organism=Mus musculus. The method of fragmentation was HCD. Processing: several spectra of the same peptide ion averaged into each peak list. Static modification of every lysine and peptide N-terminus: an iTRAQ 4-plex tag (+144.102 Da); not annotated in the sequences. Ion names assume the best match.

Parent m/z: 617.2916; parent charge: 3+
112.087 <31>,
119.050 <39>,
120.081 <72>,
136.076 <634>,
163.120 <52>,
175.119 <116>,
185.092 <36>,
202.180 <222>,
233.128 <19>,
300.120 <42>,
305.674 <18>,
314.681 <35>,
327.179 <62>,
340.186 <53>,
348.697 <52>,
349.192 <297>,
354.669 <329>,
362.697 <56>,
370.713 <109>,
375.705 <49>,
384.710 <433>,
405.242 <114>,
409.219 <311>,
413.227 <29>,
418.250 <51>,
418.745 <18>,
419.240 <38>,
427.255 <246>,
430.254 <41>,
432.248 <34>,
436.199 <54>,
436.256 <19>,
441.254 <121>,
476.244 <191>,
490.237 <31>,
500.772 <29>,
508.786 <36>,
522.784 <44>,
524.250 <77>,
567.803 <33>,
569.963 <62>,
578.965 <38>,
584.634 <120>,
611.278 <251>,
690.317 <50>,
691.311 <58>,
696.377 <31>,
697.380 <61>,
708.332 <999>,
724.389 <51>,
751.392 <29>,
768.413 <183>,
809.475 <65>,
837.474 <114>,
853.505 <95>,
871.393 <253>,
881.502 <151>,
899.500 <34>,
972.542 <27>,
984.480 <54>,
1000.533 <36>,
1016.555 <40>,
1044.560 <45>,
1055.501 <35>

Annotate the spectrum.
175.119 y1+, 409.219 y3+, 524.250 y4+, 611.278 y5+, 708.332 y6+, 354.669 y6++, 871.393 y7+, 436.199 y7++, 984.480 y8+, 430.254 b2+, 314.681 b4++, 490.237 b7++, 690.317 y6-H2O+, 691.311 y6-NH3+, 413.227 b2-NH3+, 305.674 b4-H2O++, 697.380 b5-H3PO4+, 349.192 b5-H3PO4++, 768.413 b6-H3PO4+, 384.710 b6-H3PO4++, 881.502 b7-H3PO4+, 441.254 b7-H3PO4++, 1044.560 b8-H3PO4+, 522.784 b8-H3PO4++, 584.634 parent-H3PO4+++, 185.092 PS internal, 300.120 PSD internal, 112.087 immonium R-NH3, 120.081 immonium F, 136.076 immonium Y

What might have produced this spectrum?
  ERPTS[Phospho]AIYPSDSFR | 0.85
  ERPT[Phospho]SAIYPSDSFR | 0.15
Too few site-determining ions to place the modification firmly.

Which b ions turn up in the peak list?
b2, b4 and b7.

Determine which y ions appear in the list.
y1, y3, y4, y5, y6, y7 and y8.

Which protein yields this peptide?
Rho guanine nucleotide exchange factor 2 (Arhgef2, Q60875), residues 118 to 131.